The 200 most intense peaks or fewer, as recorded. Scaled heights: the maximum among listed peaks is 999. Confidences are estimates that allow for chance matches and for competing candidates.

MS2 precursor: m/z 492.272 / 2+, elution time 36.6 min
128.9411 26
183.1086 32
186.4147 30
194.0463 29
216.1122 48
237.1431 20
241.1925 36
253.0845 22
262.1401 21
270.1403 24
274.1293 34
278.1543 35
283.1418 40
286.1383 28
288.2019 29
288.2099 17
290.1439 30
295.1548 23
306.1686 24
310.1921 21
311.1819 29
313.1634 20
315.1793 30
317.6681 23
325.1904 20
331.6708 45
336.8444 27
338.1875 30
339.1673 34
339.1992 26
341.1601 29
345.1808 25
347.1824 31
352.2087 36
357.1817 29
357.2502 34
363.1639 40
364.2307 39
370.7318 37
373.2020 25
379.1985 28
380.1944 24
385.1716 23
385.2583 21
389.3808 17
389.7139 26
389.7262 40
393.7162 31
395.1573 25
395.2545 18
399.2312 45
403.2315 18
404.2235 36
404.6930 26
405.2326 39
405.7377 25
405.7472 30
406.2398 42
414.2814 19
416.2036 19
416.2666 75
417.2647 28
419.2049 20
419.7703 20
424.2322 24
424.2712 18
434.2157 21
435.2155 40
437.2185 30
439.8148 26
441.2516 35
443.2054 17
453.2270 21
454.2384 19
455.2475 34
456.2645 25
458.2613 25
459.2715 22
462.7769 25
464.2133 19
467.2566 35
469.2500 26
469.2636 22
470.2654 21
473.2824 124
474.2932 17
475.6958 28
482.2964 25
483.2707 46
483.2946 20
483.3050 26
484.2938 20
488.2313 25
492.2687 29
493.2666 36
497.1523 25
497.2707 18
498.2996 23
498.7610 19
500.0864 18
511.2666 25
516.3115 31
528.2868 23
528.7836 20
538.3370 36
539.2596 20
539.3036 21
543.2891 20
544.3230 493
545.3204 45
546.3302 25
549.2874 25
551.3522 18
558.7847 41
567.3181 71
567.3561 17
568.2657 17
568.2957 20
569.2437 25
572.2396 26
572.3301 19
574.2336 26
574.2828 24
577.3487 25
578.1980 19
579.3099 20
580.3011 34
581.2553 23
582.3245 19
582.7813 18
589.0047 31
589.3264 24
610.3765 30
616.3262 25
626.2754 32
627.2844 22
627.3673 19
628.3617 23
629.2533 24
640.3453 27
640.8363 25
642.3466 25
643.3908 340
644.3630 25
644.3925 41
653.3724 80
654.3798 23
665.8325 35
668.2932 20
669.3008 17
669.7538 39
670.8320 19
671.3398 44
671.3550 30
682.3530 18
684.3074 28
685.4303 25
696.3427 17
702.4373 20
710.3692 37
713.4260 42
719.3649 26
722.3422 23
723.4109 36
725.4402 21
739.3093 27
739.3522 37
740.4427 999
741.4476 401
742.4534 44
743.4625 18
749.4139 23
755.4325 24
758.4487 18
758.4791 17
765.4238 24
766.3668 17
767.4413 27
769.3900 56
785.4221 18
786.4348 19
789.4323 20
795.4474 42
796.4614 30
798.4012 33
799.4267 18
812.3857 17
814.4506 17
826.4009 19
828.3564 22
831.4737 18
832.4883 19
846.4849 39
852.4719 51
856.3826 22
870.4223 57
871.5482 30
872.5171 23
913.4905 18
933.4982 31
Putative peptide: (+57.02)-WPVAGQIR
Estimated probability: 90%
Alternatives: n/a
Mods: carbamidomethylation on the N-terminus
Formula: C45H70N14O11
Matched intensity: 38%
Bond coverage: 6 of 7
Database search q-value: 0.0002
Measured neutral mass: 982.529 Da
Order not fixed by the main ion series: I7-R8
What each peak is: a_1+ at 216.1122 | y_4++ at 237.1431 | y_2+ at 288.2019 | a_2+ at 313.1634 | int(PVAG) at 325.1904 | b_2+ at 341.1601 | y_7++ at 370.7318 | y_3-NH3+ at 399.2312 | y_3+ at 416.2666 | y_4-NH3+ at 456.2645 | y_4+ at 473.2824 | parent-H2O++ at 483.2707 | b_4+ at 511.2666 | y_5+ at 544.3230 | b_5+ at 568.2957 | y_6+ at 643.3908 | y_6+ iso1 at 644.3925 | b_6+ at 696.3427 | y_7-NH3+ at 723.4109 | y_7+ at 740.4427 | y_7+ iso1 at 741.4476 | y_7+ iso2 at 742.4534 | y_7+ iso3 at 743.4625

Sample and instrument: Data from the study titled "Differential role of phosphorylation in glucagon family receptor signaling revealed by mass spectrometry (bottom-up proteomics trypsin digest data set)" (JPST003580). Derived from Homo sapiens. Digest: trypsin.